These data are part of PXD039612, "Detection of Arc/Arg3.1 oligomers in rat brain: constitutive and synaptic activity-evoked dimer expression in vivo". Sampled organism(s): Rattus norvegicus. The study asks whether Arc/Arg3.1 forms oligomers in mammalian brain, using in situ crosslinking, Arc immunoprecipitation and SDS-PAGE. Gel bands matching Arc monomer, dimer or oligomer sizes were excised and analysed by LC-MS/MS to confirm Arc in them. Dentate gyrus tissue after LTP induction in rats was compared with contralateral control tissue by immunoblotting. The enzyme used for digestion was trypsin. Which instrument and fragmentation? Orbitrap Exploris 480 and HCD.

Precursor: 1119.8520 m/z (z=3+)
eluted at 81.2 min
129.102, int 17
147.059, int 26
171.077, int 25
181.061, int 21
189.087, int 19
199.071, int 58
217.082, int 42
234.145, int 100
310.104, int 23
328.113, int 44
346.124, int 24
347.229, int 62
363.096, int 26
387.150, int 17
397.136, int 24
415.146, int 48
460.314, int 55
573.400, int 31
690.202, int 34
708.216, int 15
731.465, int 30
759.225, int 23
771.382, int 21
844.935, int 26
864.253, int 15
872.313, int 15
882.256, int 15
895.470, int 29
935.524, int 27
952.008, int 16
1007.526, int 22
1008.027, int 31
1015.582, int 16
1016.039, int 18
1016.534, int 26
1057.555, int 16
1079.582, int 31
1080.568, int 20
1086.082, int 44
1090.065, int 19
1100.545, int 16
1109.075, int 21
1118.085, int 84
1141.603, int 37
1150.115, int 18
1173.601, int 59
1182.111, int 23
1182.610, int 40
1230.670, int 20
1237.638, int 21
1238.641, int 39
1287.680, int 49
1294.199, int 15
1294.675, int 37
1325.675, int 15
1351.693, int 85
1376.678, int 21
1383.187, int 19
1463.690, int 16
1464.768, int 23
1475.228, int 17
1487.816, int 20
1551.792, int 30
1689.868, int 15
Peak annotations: y2 = 234.145, y3 = 347.229, y4 = 460.314, y5 = 573.400, y7 = 731.465, y9 = 935.524, y11 = 1079.582, y13 = 1237.638, y14 = 1294.675, y15 = 1351.693, y16 = 1464.768, y17 = 1551.792, y18^2 = 844.935, y19^2 = 895.470, y20^2 = 952.008, y21^2 = 1016.039, y23^2 = 1118.085, y24^2 = 1182.111, y25^2 = 1238.641, y26^2 = 1325.675, y27^2 = 1383.187, b2 = 217.082, b3 = 346.124, b6 = 708.216, b7 = 882.256, y1-H2O = 129.102, y11-CH4SO = 1015.582, y14-CH4SO = 1230.670, y17-CH4SO = 1487.816, y21-NH3^2 = 1007.526, y22-H2O^2 = 1080.568, y23-CH4SO^2 = 1086.082, y23-H2O^2 = 1109.075, y24-CH4SO^2 = 1150.115, y24-NH3^2 = 1173.601, b2-H2O = 199.071, b3-H2O = 328.113, b4-H2O = 415.146, b6-H2O = 690.202, b7-H2O = 864.253, a2 = 189.087, internal SC[+57.0215]D = 363.096, y21-NH3^2 isotope = 1008.027, y21^2 isotope = 1016.534, y24^2 isotope = 1182.610
First choice: ESESC[+57.0215]DC[+71.0371]LQGFQLTHSLGGGTGSGM[+15.9949]GTLLISK
Posterior probability: 90%
Modifications: carbamidomethylation on C5, propionamide on C7 and oxidation on M25
Elemental formula: C138H225N39O52S3
Theoretical neutral mass: 3356.5323 Da
Explained intensity: 78%
Backbone bonds with an ion: 23 of 31
Measured neutral mass: 3356.534 Da